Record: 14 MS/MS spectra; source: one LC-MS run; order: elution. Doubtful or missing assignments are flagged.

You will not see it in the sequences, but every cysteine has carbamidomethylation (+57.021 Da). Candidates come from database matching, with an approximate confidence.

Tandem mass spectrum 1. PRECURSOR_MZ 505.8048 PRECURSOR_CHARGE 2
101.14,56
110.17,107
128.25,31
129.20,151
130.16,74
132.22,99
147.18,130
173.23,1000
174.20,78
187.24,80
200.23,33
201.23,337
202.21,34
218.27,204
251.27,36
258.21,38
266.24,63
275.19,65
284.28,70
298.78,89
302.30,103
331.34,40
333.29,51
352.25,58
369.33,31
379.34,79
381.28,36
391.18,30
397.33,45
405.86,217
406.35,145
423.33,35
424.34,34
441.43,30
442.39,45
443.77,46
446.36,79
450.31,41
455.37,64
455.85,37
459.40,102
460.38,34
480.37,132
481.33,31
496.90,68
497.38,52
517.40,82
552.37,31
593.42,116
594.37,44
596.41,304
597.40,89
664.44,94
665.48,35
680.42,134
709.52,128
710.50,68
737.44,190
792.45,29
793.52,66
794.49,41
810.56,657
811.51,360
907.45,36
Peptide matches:
1) TVTLHQIAK (99%)
Formula: C45H79N13O13
Intensity explained: 66%
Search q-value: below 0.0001
Protein: A-type ATP synthase subunit A (atpA, A9A2R0)
Order taken from the database: none
Fragment annotation:
m/z 173.23: a2
m/z 810.56: y7
m/z 811.51: y7 M+1
m/z 201.23: b2
m/z 596.41: y5
m/z 405.86: y7^2
m/z 218.27: y2
m/z 129.20: y1-H2O
m/z 680.42: b6
m/z 147.18: y1
m/z 709.52: y6
m/z 110.17: H immonium
m/z 302.30: b3
m/z 459.40: y4
m/z 298.78: y5^2
m/z 597.40: y5 M+1
m/z 284.28: b3-H2O
m/z 710.50: y6 M+1
m/z 496.90: precursor-H2O^2
m/z 455.37: y8^2
m/z 442.39: y4-NH3
m/z 331.34: y3
m/z 460.38: y4 M+1
m/z 200.23: y2-H2O
m/z 552.37: b5
m/z 792.45: y7-H2O

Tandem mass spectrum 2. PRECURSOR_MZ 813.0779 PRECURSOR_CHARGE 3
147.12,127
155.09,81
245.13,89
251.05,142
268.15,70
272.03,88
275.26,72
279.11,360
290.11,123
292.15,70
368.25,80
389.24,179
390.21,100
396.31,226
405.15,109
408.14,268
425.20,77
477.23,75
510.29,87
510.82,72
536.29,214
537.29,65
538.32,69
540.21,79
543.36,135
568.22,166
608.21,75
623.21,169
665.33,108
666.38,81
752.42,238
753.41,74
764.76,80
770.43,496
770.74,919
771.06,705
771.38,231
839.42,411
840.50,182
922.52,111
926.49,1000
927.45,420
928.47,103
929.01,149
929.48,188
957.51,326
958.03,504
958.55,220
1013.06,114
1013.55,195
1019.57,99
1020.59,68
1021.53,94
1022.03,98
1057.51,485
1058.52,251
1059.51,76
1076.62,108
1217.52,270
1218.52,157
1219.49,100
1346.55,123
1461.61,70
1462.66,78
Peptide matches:
1) GAPGLQGPTGDKGPQGPPGPTGPPGDK (90%)
Formula: C105H165N31O36
Intensity explained: 21%
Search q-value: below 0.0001
Protein: Collagen triple helix repeat (Nmar_0682, A9A489)
Order taken from the database: G1-A2, P3-L5, P8-K12, G13-Q15, P18-D26
Fragment annotation:
m/z 770.74: y25^3
m/z 957.51: y21^2
m/z 396.31: b5
m/z 929.01: y20^2
m/z 147.12: y1
m/z 922.52: y10
m/z 1076.62: y12
m/z 1019.57: y11
m/z 1021.53: y22^2
m/z 245.13: y2-NH3
m/z 510.29: y11^2
m/z 368.25: a5
m/z 540.21: b12^2
m/z 608.21: b14-H2O^2
m/z 1020.59: y11 M+1

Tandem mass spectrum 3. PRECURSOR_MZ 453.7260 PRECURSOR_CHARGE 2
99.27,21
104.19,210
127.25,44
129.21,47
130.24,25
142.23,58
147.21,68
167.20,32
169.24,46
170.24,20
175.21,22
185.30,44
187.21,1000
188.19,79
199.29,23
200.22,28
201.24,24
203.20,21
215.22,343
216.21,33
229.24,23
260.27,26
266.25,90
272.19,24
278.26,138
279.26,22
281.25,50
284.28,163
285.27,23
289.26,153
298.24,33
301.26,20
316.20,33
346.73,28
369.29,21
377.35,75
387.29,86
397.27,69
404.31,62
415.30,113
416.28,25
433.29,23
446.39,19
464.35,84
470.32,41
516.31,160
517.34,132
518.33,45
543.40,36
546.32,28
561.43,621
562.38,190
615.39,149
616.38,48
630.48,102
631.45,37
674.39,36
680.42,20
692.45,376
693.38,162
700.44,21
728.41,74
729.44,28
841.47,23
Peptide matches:
1) DVMPSVMK (99%)
Formula: C38H67N9O12S2
Intensity explained: 63%
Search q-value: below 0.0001
Protein: pyruvate, phosphate dikinase (Nmar_0951, A9A2D6)
Order taken from the database: D1-V2
Fragment annotation:
m/z 187.21: a2
m/z 561.43: y5
m/z 692.45: y6
m/z 215.22: b2
m/z 104.19: M immonium
m/z 562.38: y5 M+1
m/z 693.38: y6 M+1
m/z 278.26: y2
m/z 415.30: a4
m/z 387.29: y7-H2O^2
m/z 464.35: y4
m/z 377.35: y3
m/z 147.21: y1
m/z 281.25: y5^2
m/z 129.21: y1-H2O
m/z 674.39: y6-H2O
m/z 543.40: y5-H2O
m/z 346.73: y6^2
m/z 260.27: y2-H2O
m/z 446.39: y4-H2O

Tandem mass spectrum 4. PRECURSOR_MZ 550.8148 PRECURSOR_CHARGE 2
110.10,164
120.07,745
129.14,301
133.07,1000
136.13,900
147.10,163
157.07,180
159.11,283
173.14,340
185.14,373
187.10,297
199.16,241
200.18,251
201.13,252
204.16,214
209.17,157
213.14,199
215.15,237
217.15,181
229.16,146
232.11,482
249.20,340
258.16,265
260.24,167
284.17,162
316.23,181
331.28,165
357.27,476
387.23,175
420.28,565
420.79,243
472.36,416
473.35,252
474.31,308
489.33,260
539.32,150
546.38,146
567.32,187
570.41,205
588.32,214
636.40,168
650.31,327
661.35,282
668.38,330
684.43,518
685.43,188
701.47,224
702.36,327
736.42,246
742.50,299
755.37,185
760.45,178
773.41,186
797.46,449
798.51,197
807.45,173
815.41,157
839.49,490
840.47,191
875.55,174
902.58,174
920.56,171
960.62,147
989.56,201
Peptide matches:
1) LSTVIDPDLK (90%)
Formula: C49H85N11O17
Intensity explained: 10%
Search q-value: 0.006
Protein: Iron-sulfur cluster carrier protein (Nmar_1234, A9A1F1)
Order taken from the database: L1-S2, T3-D6, P7-D8
Fragment annotation:
m/z 472.36: y4
m/z 173.14: a2
m/z 129.14: y1-H2O
m/z 201.13: b2
m/z 260.24: y2
m/z 147.10: y1
m/z 284.17: b3-H2O

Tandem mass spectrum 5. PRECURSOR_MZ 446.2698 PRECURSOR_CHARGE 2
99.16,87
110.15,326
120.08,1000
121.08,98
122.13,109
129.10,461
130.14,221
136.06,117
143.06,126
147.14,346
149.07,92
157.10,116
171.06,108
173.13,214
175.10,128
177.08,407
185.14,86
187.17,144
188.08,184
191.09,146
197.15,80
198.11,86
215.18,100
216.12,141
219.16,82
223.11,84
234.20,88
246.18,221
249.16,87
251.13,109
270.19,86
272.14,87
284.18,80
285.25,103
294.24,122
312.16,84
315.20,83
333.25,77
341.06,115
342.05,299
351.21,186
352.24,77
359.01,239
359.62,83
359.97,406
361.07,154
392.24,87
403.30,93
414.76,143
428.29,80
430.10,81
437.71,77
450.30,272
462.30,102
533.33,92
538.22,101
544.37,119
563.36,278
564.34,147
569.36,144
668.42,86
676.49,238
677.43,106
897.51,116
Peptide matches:
1) NTILVGFK (99%)
Formula: C42H70N10O11
Intensity explained: 35%
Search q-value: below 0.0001
Protein: Coenzyme A biosynthesis bifunctional protein CoaBC (coaBC, A9A2U0)
Order taken from the database: N1-T2
Fragment annotation:
m/z 120.08: F immonium
m/z 129.10: y1-H2O
m/z 147.14: y1
m/z 563.36: y5
m/z 450.30: y4
m/z 676.49: y6
m/z 351.21: y3
m/z 188.08: a2
m/z 216.12: b2
m/z 294.24: y2
m/z 677.43: y6 M+1
m/z 198.11: b2-H2O
m/z 312.16: b3-NH3
m/z 333.25: y3-H2O

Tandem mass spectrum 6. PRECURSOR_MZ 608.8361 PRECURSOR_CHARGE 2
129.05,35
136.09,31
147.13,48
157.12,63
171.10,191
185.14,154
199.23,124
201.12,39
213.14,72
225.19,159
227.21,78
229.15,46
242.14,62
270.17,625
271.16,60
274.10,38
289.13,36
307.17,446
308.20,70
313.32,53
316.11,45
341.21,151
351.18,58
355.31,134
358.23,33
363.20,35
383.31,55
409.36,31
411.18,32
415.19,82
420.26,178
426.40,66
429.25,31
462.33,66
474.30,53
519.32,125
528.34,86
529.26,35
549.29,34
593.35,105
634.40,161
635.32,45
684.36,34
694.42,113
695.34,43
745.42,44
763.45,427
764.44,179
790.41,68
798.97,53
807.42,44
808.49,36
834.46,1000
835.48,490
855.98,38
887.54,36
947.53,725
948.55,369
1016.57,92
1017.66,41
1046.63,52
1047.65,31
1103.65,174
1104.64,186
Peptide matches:
1) LGVLAEDVICK (99%)
Formula: C53H93N13O17S
Intensity explained: 69%
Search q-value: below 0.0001
Protein: Uncharacterized protein (Nmar_1328, A9A2I5)
Order taken from the database: none
Fragment annotation:
m/z 834.46: y7
m/z 947.53: y8
m/z 270.17: b3
m/z 835.48: y7 M+1
m/z 307.17: y2
m/z 763.45: y6
m/z 948.55: y8 M+1
m/z 171.10: b2
m/z 764.44: y6 M+1
m/z 420.26: y3
m/z 1103.65: y10
m/z 634.40: y5
m/z 355.31: a4
m/z 519.32: y4
m/z 426.40: a5
m/z 242.14: a3
m/z 383.31: b4
m/z 474.30: y8^2
m/z 1046.63: y9
m/z 147.13: y1
m/z 635.32: y5 M+1
m/z 745.42: y6-H2O
m/z 289.13: y2-H2O
m/z 129.05: y1-H2O
m/z 1047.65: y9 M+1

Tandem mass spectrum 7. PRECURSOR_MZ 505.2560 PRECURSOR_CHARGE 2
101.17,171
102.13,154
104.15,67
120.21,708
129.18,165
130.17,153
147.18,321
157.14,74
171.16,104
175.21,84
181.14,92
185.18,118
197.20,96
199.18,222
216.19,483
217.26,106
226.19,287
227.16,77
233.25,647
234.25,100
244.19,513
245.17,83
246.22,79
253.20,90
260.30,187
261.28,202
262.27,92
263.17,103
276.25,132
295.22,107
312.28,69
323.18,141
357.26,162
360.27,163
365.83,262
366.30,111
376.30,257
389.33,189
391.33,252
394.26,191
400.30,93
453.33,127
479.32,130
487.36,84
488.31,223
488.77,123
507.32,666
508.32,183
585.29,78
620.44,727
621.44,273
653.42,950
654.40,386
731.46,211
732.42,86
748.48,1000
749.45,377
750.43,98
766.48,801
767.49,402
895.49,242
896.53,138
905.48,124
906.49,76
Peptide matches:
1) NELFDMIK (99%)
Formula: C45H72N10O14S
Intensity explained: 42%
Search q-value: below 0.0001
Protein: Beta-lactamase domain protein (Nmar_1539, A9A4Y1)
Order taken from the database: F4-D5
Fragment annotation:
m/z 653.42: y5
m/z 766.48: y6
m/z 120.21: F immonium
m/z 244.19: b2
m/z 216.19: a2
m/z 767.49: y6 M+1
m/z 654.40: y5 M+1
m/z 147.18: y1
m/z 226.19: b2-H2O
m/z 391.33: y3
m/z 895.49: y7
m/z 488.31: y4-H2O
m/z 260.30: y2
m/z 129.18: y1-H2O
m/z 357.26: b3
m/z 896.53: y7 M+1
m/z 487.36: b4-NH3
m/z 104.15: M immonium

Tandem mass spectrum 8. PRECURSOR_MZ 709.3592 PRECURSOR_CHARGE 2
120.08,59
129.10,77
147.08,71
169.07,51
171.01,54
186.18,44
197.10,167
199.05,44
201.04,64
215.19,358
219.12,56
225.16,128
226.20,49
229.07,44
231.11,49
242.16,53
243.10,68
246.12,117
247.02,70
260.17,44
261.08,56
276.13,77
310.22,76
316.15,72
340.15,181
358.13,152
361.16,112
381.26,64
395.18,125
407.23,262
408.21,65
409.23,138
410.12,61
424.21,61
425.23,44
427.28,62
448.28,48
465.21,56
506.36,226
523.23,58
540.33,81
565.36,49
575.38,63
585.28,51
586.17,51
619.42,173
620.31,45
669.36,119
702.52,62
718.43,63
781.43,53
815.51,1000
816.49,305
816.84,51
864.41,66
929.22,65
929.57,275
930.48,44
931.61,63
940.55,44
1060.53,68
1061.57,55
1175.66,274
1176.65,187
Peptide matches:
1) ELDMNPVLVMEK (99%)
Formula: C61H104N14O20S2
Intensity explained: 63%
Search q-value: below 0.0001
Protein: 4-hydroxybutyrate--CoA ligase [ADP-forming] (Nmar_0206, A9A1Y1)
Order taken from the database: E1-L2
Fragment annotation:
m/z 815.51: y7
m/z 215.19: a2
m/z 816.49: y7 M+1
m/z 929.57: y8
m/z 1175.66: y10
m/z 407.23: y3
m/z 506.36: y4
m/z 1176.65: y10 M+1
m/z 340.15: b3-H2O
m/z 619.42: y5
m/z 358.13: b3
m/z 225.16: b2-H2O
m/z 129.10: y1-H2O
m/z 276.13: y2
m/z 147.08: y1
m/z 243.10: b2
m/z 1060.53: y9
m/z 408.21: y3 M+1
m/z 575.38: a5
m/z 718.43: y6
m/z 1061.57: y9 M+1
m/z 781.43: b7-H2O
m/z 586.17: b5-NH3
m/z 585.28: b5-H2O
m/z 620.31: y5 M+1
m/z 930.48: y8 M+1

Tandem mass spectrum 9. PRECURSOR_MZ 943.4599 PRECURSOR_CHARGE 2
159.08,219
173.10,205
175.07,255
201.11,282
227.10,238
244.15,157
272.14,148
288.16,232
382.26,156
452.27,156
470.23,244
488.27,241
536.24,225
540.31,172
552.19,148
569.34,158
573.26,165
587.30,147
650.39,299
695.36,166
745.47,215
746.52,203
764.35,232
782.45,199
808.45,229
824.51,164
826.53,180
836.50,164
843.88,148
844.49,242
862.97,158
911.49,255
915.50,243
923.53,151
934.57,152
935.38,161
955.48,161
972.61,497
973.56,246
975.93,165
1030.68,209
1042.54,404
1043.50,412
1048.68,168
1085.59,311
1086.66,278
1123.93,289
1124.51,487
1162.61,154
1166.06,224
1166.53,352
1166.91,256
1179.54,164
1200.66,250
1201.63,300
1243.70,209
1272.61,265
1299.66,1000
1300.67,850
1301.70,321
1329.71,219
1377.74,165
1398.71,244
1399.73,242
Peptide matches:
1) SLASEVGSLMEQNHLDR (99%)
Formula: C77H128N24O29S
Intensity explained: 41%
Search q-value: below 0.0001
Protein: Methionine--tRNA ligase (metG, A9A2E8)
Order taken from the database: S1-L2, A3-E5, G7-L9, Q12-N13, H14-D16
Fragment annotation:
m/z 1299.66: y11
m/z 1300.67: y11 M+1
m/z 1042.54: y8
m/z 650.39: y11^2
m/z 201.11: b2
m/z 175.07: y1
m/z 911.49: y7
m/z 1398.71: y12
m/z 470.23: b5-H2O
m/z 844.49: b9
m/z 1399.73: y12 M+1
m/z 488.27: b5
m/z 764.35: y13^2 or y6-H2O
m/z 1329.71: b13-NH3
m/z 173.10: a2
m/z 782.45: y6
m/z 826.53: b9-H2O
m/z 540.31: y4
m/z 569.34: b6-H2O
m/z 244.15: a3
m/z 934.57: precursor-H2O^2
m/z 272.14: b3 or y2-H2O
m/z 587.30: b6

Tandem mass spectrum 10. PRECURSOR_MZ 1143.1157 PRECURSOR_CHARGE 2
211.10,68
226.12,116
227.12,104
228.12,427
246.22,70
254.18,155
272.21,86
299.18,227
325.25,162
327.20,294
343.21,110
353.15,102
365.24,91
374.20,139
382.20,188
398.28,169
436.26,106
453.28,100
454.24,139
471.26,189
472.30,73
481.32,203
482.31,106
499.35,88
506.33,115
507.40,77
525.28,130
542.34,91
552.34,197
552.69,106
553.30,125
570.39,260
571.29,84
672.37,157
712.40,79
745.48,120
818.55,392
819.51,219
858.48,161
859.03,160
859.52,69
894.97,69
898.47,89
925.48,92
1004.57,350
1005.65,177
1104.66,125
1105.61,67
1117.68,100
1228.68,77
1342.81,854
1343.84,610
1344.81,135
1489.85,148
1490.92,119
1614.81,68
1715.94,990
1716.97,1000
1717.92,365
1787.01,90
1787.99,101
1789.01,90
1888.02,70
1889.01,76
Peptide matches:
1) VQVATAPEFPQIGEPSQFLVK (99%)
Formula: C106H165N25O31
Intensity explained: 70%
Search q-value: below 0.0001
Protein: Uncharacterized protein (Nmar_0187, A9A1W2)
Order taken from the database: V1-Q2, P7-E8, P10-Q11, G13-E14, P15-Q17, F18-L19, V20-K21
Fragment annotation:
m/z 1716.97: y15 M+1
m/z 1715.94: y15
m/z 1342.81: y12
m/z 1343.84: y12 M+1
m/z 228.12: b2
m/z 818.55: y7
m/z 1004.57: y9
m/z 327.20: b3
m/z 570.39: b6
m/z 299.18: a3
m/z 819.51: y7 M+1
m/z 481.32: b5-H2O
m/z 552.34: b6-H2O
m/z 471.26: a5
m/z 1005.65: y9 M+1
m/z 398.28: b4
m/z 858.48: y15^2
m/z 672.37: y12^2
m/z 1489.85: y13
m/z 745.48: y13^2
m/z 1490.92: y13 M+1
m/z 506.33: y4
m/z 1787.99: y16 M+1
m/z 1117.68: y10
m/z 925.48: b9-H2O
m/z 542.34: a6
m/z 1787.01: y16
m/z 499.35: b5
m/z 571.29: b6 M+1
m/z 1228.68: y11-NH3
m/z 1889.01: y17 M+1
m/z 1888.02: y17
m/z 246.22: y2
m/z 211.10: b2-NH3

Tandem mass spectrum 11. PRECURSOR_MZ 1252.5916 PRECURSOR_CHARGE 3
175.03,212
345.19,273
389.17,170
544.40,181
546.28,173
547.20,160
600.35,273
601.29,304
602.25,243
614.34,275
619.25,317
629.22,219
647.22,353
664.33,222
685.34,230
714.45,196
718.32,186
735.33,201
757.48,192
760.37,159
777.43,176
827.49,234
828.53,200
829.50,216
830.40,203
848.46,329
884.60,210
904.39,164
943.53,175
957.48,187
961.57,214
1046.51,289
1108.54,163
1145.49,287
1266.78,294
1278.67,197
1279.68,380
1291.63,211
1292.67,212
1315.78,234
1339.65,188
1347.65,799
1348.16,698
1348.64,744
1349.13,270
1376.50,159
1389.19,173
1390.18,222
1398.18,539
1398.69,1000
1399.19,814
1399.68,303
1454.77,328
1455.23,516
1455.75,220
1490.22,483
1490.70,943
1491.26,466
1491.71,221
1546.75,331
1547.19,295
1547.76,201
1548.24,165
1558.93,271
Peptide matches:
1) IGSENYIAITPDASSNVFSFVHDGLSESETYSYR (60%)
Fragment annotation:
m/z 1347.65: y24^2
m/z 1398.18: y25^2
m/z 1490.22: y27^2
m/z 647.22: b6-NH3
m/z 1546.75: y28^2
m/z 848.46: b8
m/z 1454.77: y26^2
m/z 345.19: y5^2
m/z 664.33: b6
m/z 961.57: b9
m/z 175.03: y1
m/z 1292.67: y11 M+1
m/z 1291.63: y11
m/z 777.43: b7
m/z 943.53: b9-H2O
m/z 1389.19: y25-H2O^2
m/z 760.37: b7-NH3 or b15^2

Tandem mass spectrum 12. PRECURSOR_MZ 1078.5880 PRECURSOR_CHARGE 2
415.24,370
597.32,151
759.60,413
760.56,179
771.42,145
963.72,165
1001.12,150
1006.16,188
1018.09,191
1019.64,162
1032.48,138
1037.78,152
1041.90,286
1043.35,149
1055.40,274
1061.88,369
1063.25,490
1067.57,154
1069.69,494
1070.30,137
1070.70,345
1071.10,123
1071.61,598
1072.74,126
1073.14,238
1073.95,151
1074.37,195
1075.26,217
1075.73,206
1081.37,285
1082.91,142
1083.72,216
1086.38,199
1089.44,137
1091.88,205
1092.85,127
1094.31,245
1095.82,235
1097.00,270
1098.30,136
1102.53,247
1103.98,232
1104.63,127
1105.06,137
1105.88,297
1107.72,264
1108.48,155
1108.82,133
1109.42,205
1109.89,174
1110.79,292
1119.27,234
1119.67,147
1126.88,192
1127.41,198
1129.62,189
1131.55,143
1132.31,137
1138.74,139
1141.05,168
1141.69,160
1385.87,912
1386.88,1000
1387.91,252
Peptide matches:
1) GVPSDDSLPFAPTIPGVLFVK (60%)
Fragment annotation:
m/z 1385.87: y13
m/z 1069.69: precursor-H2O^2
m/z 759.60: y7
m/z 1070.70: y10
m/z 1086.38: b11
m/z 760.56: y7 M+1
m/z 1141.69: y11
m/z 771.42: b8

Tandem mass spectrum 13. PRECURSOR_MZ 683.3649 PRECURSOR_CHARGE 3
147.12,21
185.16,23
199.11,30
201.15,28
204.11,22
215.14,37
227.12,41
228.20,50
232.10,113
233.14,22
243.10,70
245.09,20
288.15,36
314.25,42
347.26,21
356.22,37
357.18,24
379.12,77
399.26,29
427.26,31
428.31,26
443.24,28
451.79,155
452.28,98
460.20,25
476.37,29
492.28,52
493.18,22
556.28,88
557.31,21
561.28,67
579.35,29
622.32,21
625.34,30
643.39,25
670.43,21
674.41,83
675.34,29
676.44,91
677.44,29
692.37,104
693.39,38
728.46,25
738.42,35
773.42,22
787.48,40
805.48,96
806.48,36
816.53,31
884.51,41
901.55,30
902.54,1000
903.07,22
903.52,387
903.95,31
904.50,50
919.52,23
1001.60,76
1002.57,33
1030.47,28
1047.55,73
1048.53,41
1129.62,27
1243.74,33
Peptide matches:
1) ACFLSLLNQVPESLESLK (99%)
Formula: C91H150N22O29S
Intensity explained: 62%
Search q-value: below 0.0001
Protein: Tetratricopeptide TPR_2 repeat protein (Nmar_0681, A9A488)
Order taken from the database: A1-C2, L7-N8, P11-E12, S13-L14, S16-L17
Fragment annotation:
m/z 902.54: y8
m/z 451.79: y8^2
m/z 232.10: b2
m/z 692.37: b6
m/z 805.48: y7 or b7
m/z 676.44: y6
m/z 556.28: y10-H2O^2
m/z 674.41: b6-H2O
m/z 379.12: b3
m/z 1001.60: y9
m/z 1047.55: b9
m/z 561.28: b5-H2O
m/z 492.28: b4
m/z 884.51: y8-H2O
m/z 1048.53: b9 M+1
m/z 693.39: b6 M+1
m/z 1002.57: y9 M+1
m/z 901.55: b8-H2O
m/z 579.35: b5
m/z 476.37: y4
m/z 677.44: y6 M+1
m/z 675.34: b6-H2O M+1
m/z 1129.62: y10
m/z 919.52: b8
m/z 493.18: b4 M+1
m/z 204.11: a2
m/z 347.26: y3
m/z 147.12: y1

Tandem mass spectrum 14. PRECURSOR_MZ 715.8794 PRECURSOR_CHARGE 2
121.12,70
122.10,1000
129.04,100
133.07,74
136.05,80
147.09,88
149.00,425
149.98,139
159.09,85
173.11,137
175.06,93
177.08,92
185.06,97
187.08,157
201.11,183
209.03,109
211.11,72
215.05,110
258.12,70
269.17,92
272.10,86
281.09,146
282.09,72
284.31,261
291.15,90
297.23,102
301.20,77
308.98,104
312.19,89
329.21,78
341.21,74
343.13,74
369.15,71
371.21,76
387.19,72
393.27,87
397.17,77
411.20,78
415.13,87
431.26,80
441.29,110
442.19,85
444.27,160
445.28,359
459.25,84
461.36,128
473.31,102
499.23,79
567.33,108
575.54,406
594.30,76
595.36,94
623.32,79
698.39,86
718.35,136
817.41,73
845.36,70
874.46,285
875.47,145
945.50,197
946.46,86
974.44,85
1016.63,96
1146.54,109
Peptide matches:
1) DVAEAAGVTEVTIR (90%)
Formula: C60H103N17O23
Intensity explained: 22%
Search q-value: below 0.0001
Protein: Transcription initiation factor IIB (tfb, A9A391)
Order taken from the database: D1-V2, A3-E4, T9-I13
Fragment annotation:
m/z 874.46: y8
m/z 945.50: y9
m/z 187.08: a2
m/z 875.47: y8 M+1
m/z 718.35: y6
m/z 215.05: b2
m/z 473.31: y9^2
m/z 1016.63: y10
m/z 175.06: y1
m/z 415.13: b4
m/z 946.46: y9 M+1
m/z 397.17: b4-H2O
m/z 371.21: y3-H2O
m/z 817.41: y7
m/z 387.19: a4
m/z 258.12: a3

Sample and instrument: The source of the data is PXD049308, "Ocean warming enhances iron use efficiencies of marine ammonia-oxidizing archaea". Sample: Nitrosopumilus maritimus SCM1. The study asks how growth temperature and iron availability interact to shape iron requirements and iron use efficiency in the marine ammonia-oxidizing archaeon Nitrosopumilus maritimus SCM1. Cultures were grown at 23, 27 and 32 °C under low-iron (250 nM) and high-iron (1.25 µM) conditions, and whole-cell proteomes were compared. The sample: strain: SCM1; material: whole cells; medium: trace metal clean medium with 1 mM ammonia. Protease: trypsin. What were the spectra measured on? Orbitrap Fusion. The fragment scans are low resolution (about ±0.5 m/z).